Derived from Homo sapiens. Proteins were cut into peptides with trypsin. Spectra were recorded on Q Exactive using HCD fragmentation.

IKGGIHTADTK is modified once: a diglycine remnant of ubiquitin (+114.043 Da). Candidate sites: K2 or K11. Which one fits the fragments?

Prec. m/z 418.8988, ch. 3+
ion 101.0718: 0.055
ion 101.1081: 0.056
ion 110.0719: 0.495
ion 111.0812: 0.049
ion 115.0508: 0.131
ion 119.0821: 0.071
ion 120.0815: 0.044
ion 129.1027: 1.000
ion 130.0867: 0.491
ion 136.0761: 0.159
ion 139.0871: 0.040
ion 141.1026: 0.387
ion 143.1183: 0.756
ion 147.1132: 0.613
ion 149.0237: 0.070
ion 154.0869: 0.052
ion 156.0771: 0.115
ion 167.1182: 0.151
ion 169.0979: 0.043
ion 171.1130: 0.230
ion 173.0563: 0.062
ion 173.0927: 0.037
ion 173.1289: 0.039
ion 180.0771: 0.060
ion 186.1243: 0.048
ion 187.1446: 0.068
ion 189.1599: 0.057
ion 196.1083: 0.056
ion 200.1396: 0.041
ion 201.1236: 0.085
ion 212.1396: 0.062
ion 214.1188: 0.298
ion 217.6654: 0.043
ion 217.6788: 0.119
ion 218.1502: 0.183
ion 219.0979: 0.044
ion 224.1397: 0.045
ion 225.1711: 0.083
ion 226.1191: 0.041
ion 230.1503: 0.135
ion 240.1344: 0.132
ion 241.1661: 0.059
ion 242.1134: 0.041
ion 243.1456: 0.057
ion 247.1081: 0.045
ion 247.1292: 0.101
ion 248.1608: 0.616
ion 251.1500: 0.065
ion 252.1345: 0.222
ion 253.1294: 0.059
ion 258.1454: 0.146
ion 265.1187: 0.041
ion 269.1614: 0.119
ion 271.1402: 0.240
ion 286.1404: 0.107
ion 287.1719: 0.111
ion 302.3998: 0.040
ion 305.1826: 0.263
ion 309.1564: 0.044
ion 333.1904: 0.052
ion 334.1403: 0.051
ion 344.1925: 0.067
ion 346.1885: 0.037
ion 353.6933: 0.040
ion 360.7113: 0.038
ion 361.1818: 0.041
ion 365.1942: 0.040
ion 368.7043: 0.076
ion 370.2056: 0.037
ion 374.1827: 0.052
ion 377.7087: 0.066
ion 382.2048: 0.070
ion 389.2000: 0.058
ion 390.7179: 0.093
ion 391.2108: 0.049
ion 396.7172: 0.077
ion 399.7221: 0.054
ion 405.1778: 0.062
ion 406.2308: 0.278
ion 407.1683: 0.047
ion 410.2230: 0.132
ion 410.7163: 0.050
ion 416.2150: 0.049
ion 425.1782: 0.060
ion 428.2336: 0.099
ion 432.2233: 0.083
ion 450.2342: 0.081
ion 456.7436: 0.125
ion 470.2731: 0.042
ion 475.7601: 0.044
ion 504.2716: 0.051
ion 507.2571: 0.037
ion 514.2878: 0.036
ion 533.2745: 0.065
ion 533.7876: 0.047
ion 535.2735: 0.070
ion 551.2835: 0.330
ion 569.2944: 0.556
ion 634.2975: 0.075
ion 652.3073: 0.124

Modified at K2: IK[GG]GGIHTADTK. On the basis of y1+ at 147.1132, y2+ at 248.1608 and y5+ at 535.2735, the site that fits is K2, not K11.

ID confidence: high, 98%
Annotation: [(101.1081, "imm K"), (110.0719, "imm H"), (129.1027, "y1-H2O+"), (130.0867, "y1-NH3+"), (147.1132, "y1+"), (173.0927, "y3-H2O++"), (230.1503, "y2-H2O+"), (248.1608, "y2+"), (360.7113, "b6++"), (365.1942, "int. GGIH"), (416.2150, "y4-H2O+"), (425.1782, "int. HTAD"), (450.2342, "y9++"), (470.2731, "b4+"), (504.2716, "b9++"), (535.2735, "y5+")]